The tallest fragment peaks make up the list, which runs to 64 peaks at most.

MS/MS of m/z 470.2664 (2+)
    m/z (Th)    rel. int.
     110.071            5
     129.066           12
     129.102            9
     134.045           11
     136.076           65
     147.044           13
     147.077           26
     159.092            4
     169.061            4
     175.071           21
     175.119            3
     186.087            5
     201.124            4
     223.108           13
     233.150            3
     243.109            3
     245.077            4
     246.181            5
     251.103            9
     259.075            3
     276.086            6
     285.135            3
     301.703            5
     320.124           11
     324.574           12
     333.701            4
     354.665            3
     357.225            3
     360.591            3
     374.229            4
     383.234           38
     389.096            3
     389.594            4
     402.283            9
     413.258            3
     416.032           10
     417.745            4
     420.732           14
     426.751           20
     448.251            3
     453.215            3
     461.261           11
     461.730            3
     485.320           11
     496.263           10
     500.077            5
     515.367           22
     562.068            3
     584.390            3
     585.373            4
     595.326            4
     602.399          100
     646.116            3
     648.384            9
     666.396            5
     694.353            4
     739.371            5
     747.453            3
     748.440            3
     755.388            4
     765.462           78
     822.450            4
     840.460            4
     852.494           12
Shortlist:
1. SSYSLRKV [99%]
Elemental formula: C41H70N12O13; Calculated monoisotopic mass: 938.5185 Da; Error: -0.3 ppm; Matched intensity: 70%; Cleavages seen: 7 of 7; Protein: Aldehyde oxidase (AOX1, Q06278); Residues: 984-991; Protein's organism: Homo sapiens; Measured neutral mass: 938.518 Da
Peak labels: 602.399: y5, 765.462: y6, 136.076: immonium Y, 383.234: y6(2+), 147.077: a2, 515.367: y4, 175.071: b2, 426.751: y7(2+), 223.108: internal SY-CO, 852.494: y7, 320.124: b3-H2O, 461.261: precursor-H2O(2+), 485.320: internal SLRK, 251.103: internal SY, 402.283: y3, 301.703: y5(2+), 246.181: y2, 374.229: y6-H2O(2+), 822.450: b7, 417.745: y7-H2O(2+), 585.373: y5-NH3, 201.124: internal SL, 694.353: b6, 748.440: y6-NH3, 357.225: internal SLR, 584.390: y5-H2O, 747.453: y6-H2O

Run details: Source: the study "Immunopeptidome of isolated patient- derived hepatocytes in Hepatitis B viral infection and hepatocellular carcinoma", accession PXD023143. This sample is of Homo sapiens origin. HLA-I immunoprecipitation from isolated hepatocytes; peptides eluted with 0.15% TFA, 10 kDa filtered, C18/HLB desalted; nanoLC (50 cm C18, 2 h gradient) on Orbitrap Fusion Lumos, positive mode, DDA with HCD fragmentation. Sample conditions: extract: HLA-I bound peptides (immunoprecipitation). Prep note: protease digestion skipped. Acquired on Orbitrap Fusion Lumos with HCD.